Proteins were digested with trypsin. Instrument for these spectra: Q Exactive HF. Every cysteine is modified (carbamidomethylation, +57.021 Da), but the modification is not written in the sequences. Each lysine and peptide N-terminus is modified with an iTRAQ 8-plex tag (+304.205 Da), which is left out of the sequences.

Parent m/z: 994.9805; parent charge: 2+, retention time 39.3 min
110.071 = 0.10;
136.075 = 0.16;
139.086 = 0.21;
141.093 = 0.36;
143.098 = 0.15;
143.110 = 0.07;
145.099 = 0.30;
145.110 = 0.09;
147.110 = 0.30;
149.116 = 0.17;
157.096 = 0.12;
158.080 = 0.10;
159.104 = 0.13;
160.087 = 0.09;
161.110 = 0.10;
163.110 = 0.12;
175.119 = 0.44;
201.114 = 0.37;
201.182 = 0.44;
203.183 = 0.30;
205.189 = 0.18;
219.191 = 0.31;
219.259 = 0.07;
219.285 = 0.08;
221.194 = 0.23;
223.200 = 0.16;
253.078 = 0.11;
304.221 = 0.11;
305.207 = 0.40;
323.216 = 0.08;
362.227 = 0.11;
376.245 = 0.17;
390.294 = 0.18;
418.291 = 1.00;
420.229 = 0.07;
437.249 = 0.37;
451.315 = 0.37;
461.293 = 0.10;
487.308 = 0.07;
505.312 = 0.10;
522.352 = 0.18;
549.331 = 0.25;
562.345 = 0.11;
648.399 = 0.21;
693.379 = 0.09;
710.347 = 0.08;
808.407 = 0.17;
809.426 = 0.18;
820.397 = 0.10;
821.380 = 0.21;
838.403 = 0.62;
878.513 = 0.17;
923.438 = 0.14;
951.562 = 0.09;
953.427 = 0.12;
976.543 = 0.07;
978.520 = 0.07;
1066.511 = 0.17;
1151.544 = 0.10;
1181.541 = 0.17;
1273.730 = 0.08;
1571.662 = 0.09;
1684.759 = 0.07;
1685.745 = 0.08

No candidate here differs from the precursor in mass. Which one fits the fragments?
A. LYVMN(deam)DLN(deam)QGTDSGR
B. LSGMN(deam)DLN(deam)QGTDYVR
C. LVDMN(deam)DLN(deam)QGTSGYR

The answer is LSGMN(deam)DLN(deam)QGTDYVR, option B.

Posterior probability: 0.99
Annotation: immonium Y 136.08, y1 175.12, a1 390.29, b1 418.29, y3-NH3 420.23, y3 437.25, b2-H2O 487.31, b3 562.35, b4 693.38, y6 710.35, b5 808.41, y7-H2O 820.40, y7-NH3 821.38, y7 838.40, b6 923.44, y8 953.43, y9 1066.51, b8 1151.54, y10 1181.54, y14 1571.66